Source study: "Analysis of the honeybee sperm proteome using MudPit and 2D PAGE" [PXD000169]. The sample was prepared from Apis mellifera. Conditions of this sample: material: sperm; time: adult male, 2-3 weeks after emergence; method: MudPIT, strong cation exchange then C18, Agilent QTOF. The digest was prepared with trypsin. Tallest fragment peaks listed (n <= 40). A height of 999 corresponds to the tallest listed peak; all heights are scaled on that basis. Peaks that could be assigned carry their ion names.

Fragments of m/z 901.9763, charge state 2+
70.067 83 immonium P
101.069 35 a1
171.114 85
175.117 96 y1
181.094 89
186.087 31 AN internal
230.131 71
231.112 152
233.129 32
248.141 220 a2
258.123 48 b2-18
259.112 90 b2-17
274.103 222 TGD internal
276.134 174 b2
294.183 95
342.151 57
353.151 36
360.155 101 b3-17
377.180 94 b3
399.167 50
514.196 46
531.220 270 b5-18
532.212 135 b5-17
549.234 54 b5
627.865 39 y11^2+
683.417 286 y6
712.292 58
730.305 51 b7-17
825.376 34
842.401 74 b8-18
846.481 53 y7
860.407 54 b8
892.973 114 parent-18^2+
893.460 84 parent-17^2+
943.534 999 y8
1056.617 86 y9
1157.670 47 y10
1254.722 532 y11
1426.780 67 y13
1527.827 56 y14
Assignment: QFTGDPTLPYPANLLR
ID confidence: very strong, 99%
Observed mass: 1801.938 Da; Residues the ladder does not order: Q1-F2, G4-D5, P11-L15